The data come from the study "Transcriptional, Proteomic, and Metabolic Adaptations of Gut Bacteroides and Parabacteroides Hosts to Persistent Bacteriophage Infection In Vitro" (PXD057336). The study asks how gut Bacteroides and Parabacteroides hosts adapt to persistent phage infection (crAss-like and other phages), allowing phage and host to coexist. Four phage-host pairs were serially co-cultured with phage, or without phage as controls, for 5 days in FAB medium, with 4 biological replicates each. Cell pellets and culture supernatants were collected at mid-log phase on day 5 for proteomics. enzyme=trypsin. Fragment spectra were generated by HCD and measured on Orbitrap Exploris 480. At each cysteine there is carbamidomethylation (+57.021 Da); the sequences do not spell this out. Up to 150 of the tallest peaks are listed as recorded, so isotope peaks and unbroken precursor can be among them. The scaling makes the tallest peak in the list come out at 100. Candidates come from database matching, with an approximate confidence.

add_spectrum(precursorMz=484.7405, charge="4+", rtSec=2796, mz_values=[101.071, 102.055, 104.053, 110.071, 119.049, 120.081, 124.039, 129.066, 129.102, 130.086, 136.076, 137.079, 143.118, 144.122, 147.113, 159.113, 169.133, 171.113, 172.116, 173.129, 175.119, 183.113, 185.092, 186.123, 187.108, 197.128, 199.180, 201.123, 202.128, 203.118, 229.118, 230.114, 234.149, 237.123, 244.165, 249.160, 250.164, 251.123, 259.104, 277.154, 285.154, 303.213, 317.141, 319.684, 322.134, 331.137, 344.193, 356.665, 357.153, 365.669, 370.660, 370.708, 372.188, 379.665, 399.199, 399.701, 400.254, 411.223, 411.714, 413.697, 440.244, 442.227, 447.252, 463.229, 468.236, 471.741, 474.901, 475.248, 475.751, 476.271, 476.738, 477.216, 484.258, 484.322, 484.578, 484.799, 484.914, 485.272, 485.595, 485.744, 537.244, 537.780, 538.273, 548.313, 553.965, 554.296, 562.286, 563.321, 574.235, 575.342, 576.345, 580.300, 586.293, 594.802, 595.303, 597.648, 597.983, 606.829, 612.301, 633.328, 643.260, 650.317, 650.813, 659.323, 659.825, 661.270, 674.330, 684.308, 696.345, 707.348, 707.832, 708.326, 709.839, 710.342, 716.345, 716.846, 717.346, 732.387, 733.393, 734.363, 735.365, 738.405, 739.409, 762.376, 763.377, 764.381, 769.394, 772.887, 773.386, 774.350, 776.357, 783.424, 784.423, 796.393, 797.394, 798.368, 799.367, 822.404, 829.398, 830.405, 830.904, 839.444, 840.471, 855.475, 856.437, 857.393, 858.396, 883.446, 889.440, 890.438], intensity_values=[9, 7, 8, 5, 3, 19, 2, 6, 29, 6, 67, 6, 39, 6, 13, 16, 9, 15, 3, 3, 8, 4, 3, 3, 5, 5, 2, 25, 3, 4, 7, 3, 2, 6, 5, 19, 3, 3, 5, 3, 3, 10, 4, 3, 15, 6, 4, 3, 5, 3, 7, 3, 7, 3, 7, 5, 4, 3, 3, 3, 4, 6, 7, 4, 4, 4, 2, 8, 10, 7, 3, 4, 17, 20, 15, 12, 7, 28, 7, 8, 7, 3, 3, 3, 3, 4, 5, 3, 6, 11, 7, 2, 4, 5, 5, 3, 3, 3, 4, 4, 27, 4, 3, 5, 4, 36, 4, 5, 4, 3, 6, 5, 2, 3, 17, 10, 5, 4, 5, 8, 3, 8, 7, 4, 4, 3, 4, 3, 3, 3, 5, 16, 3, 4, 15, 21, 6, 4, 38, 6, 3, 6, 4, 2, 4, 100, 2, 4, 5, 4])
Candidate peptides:
1) YLDLNENGKLDQDDKR - 0.99
Formula: C81H130N24O31
Monoisotopic mass: 1934.9334 Da
Precursor error: -0.3 ppm
Matched intensity: 18%
Backbone bonds with an ion: 10 of 15
Explained peaks:
* 101.07 = Imm-Q
* 102.06 = Imm-E
* 136.08 = Imm-Y
* 137.08 = Imm-Y M+1
* 175.12 = y1+
* 249.16 = a2+
* 250.16 = a2+ M+1
* 277.15 = b2+
* 303.21 = y2+
* 537.78 = y9++
* 586.29 = y10-NH3++
* 594.80 = y10++
* 595.30 = y10++ M+1
* 650.32 = y11-H2O++
* 650.81 = y11-H2O++ M+1
* 659.32 = y11++
* 659.83 = y11++ M+1
* 707.83 = y12-NH3++
* 716.35 = y12++
* 716.85 = y12++ M+1
* 717.35 = y12++ M+2
* 772.89 = y13++
* 773.39 = y13++ M+1
* 776.36 = y6+
* 889.44 = y7+
* 890.44 = y7+ M+1